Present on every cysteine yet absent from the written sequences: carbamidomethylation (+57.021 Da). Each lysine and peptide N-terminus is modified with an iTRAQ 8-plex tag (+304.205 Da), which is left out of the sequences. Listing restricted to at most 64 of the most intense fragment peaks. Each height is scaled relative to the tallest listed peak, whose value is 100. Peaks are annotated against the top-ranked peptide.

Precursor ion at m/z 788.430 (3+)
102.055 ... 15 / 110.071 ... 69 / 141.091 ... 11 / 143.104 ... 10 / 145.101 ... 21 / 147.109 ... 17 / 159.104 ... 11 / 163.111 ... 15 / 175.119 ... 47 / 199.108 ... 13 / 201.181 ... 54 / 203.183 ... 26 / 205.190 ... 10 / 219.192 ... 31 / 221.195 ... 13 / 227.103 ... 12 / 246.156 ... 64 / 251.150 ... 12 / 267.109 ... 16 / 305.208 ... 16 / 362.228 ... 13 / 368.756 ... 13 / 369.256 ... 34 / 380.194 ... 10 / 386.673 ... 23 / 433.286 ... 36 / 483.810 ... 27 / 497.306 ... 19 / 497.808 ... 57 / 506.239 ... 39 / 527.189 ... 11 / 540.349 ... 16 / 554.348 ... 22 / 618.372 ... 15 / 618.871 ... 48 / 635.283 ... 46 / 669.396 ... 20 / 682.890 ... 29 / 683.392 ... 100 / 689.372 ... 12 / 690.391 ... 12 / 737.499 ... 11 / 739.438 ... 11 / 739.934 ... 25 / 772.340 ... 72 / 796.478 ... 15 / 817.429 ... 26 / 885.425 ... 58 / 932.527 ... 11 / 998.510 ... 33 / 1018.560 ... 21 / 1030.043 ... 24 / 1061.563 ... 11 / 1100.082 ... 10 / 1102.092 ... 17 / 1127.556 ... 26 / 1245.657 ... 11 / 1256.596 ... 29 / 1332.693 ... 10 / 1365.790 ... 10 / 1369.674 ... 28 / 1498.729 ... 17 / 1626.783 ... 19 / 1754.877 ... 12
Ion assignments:
mz,ion
175.119,y1 +R
246.156,y2 +A
506.239,y4 +ME
635.283,y5 +E
772.340,y6 +H
386.673,y6++
885.425,y7 +L
998.510,y8 +I
1127.556,y9 +E
1256.596,y10 +E
1369.674,y11 +L
1498.729,y12 +E
1626.783,y13 +Q
737.499,b1 +K
369.256,b1++
433.286,b2++ +Q
497.808,b3++ +E
554.348,b4++ +L
618.871,b5++ +E
1365.790,b6 +E
683.392,b6++
739.934,b7++ +I
796.478,b8++ +L
251.150,internal LH
267.109,internal HE
380.194,internal LHE
527.189,internal HEME
102.055,immonium E
110.071,immonium H
Ranking:
* KQELEEILHEMEAR, firm, 99%
Modified residues: only the fixed ones | Molecular formula: C88[13C]14H171N27[15N]2O32S | Bonds covered: 12 of 13

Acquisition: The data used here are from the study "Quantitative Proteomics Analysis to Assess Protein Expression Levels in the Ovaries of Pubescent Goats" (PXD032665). Species: Capra hircus. The sample: strain: Anhui white goat; material: ovary; itraq mix: prepubertal and pubertal ovaries. Proteins were subjected to digestion with trypsin. Spectra from Q Exactive HF.